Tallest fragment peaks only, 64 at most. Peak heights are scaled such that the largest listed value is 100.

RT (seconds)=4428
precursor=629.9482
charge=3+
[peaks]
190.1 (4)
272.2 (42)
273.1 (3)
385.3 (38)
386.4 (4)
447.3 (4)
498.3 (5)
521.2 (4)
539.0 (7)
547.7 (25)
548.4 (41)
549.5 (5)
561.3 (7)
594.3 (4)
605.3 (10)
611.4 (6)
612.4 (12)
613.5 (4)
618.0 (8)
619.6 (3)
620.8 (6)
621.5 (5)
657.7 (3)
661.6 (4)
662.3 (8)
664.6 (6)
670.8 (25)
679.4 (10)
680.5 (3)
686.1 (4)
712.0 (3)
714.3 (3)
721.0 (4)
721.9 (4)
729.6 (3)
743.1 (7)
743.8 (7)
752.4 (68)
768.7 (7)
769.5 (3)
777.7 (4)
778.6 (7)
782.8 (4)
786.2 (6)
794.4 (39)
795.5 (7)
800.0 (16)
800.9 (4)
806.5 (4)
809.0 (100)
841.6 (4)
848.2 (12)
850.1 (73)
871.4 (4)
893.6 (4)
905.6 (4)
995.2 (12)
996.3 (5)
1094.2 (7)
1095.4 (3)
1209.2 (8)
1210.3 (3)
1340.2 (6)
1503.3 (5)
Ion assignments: 272.2 y2 +PR; 385.3 y3 +I; 548.4 y4 +Y; 679.4 y5 +M; 794.4 y6 +D; 893.6 y7 +V; 447.3 y7(2+); 664.6 y11(2+); 850.1 y14(2+) +QNE; 190.1 b1 +(+42.01)-M(+15.99); 561.3 b4 +QNE; 662.3 b5 +T; 498.3 b8(2+) +GEF; 547.7 b9(2+) +V; 670.8 b11(2+) +DM; 752.4 b12(2+) +Y; 809.0 b13(2+) +I; 800.0 b13-H2O(2+); 848.2 b7 or b14-H2O(2+); 386.4 y3 isotope; 549.5 y4 isotope; 680.5 y5 isotope; 795.5 y6 isotope
Putative IDs:
1. (+42.01)-M(+15.99)QNETGEFVDMYIPR [0.99]
Mass error: +2.6 ppm | Stretches of unproven order: Q2-E4, G6-F8, P14-R15

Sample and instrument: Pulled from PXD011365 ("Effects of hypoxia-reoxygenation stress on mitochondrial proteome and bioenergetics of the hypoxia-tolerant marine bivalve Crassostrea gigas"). The material is from Magallana gigas. The peptides result from digestion with trypsin. MS2 fragmentation method: CID. The fragment scans are low resolution (about ±0.5 m/z).